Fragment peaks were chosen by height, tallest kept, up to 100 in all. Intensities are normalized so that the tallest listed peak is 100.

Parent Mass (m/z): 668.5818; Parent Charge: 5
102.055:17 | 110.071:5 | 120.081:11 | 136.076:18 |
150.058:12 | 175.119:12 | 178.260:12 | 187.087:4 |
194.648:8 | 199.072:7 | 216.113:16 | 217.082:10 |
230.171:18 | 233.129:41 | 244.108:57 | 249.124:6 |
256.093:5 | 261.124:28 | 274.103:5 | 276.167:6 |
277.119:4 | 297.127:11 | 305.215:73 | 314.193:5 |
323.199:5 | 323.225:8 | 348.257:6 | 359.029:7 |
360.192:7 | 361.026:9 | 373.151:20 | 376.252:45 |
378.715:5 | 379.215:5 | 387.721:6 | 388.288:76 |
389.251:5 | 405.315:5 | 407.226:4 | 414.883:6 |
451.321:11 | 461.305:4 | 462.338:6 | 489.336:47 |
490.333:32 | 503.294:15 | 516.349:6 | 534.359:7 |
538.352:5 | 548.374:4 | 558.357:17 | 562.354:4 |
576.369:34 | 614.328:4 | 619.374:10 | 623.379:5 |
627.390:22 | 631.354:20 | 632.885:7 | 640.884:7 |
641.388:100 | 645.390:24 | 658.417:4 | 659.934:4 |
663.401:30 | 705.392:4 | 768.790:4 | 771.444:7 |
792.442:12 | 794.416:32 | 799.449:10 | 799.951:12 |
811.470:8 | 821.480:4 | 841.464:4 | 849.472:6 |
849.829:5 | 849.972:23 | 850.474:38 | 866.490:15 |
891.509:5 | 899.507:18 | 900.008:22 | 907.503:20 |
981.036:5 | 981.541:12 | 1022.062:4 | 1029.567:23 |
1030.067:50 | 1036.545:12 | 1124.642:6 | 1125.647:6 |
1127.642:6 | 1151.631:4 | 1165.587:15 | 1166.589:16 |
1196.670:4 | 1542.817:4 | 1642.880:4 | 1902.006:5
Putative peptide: [TMTpro]-ALSSEGK[TMTpro]PYVTK[TMTpro]EELYQNLTR [99%]
Formula: C131[13C]21H247N31[15N]6O45; Explained intensity: 67%; Bonds covered: 20 of 20; Species: Mus musculus
Marked peaks: 102.055 [imm. E], 136.076 [imm. Y], 175.119 [y1], 199.072 [int(SE-18)], 217.082 [int(SE)], 233.129 [int(PY-28)], 256.093 [int(SEG-18)], 261.124 [int(PY)], 274.103 [int(SEG)], 276.167 [y2], 305.215 [tag ion], 348.257 [a1], 360.192 [int(PYV)], 376.252 [b1], 389.251 [y3], 462.338 [int(GK[TMTpro]-28)], 489.336 [b2], 490.333 [int(GK[TMTpro])], 503.294 [y4], 516.349 [int(TK[TMTpro]-18)], 534.359 [int(TK[TMTpro])], 548.374 [a3], 558.357 [b3-18], 562.354 [int(K[TMTpro]E)], 576.369 [b3], 614.328 [y5-17], 619.374 [int(EGK[TMTpro])], 631.354 [y5], 641.388 [b7^2], 645.390 [b4-18], 663.401 [b4], 771.444 [b9^2], 792.442 [b5], 794.416 [y6], 799.449 [y10^2], 799.951 [y10^2+i], 811.470 [b14^3], 841.464 [y11-17^2], 849.472 [b6], 849.972 [y11^2], 850.474 [y11^2+i], 899.507 [y12^2], 900.008 [y12^2+i], 907.503 [y7], 981.036 [y13^2], 1029.567 [y14^2], 1030.067 [y14^2+i], 1036.545 [y8], 1165.587 [y9], 1166.589 [y9+i]

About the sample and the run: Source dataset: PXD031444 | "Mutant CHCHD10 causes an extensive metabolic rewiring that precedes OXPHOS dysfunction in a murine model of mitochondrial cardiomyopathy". The analysed material came from Mus musculus. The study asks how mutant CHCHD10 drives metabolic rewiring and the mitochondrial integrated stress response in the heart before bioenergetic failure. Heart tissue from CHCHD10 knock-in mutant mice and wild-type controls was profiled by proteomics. Sample details: material: heart. The protease used was trypsin. The fragmentation method was HCD, and the measurements were made on Orbitrap Fusion Lumos.